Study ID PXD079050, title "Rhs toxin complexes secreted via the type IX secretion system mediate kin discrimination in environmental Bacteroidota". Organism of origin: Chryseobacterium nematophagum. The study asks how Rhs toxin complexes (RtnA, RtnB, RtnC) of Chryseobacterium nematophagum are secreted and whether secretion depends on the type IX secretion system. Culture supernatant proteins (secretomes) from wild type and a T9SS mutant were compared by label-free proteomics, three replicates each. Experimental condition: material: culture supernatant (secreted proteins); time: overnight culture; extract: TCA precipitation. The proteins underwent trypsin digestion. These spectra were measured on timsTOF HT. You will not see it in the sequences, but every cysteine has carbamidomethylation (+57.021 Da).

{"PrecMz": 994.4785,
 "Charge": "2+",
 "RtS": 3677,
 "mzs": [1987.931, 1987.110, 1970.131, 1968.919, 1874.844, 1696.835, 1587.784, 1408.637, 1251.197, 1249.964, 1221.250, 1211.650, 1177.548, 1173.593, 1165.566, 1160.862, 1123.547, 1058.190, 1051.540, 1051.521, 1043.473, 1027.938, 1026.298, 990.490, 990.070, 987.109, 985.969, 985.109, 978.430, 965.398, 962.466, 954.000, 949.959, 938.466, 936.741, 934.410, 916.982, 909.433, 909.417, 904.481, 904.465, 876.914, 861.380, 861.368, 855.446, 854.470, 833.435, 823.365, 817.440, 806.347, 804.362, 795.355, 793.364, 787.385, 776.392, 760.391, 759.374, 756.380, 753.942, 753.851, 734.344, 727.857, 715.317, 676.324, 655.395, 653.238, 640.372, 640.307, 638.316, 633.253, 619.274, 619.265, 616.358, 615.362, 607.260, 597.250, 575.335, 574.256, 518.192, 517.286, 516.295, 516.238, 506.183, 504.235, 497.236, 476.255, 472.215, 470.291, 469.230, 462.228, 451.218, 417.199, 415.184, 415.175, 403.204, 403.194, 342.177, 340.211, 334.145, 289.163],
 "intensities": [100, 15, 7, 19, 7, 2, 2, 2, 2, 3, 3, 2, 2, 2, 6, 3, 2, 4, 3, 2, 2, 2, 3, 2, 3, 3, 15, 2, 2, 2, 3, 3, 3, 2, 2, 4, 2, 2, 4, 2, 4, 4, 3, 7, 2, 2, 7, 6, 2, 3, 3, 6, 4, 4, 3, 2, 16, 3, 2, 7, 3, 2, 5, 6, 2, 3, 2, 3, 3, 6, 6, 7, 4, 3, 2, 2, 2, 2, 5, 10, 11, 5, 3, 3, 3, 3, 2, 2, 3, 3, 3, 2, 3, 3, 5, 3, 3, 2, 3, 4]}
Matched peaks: {"y3": 289.16, "y4": 403.20, "b4": 415.18, "y5": 516.30, "y6": 615.36, "b6": 619.27, "y15²⁺": 787.39, "b8": 823.37, "y8": 833.44, "y9": 904.47, "y17²⁺": 909.42, "precursor-NH3²⁺": 985.97, "y10": 1051.54, "y11": 1165.57, "y18": 1874.84, "precursor": 1987.93}
Best match: IGEDGFGFNFAM[+15.9949]AVLNGGR (high, 99%)
Modifications: oxidation on M12
Formula: C88H130N24O27S
Calculated monoisotopic mass: 1986.9258 Da
Precursor error: +8.4 ppm
Share of listed intensity explained: 38%
Bonds covered: 12 of 18
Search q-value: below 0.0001
Taxon: Chryseobacterium nematophagum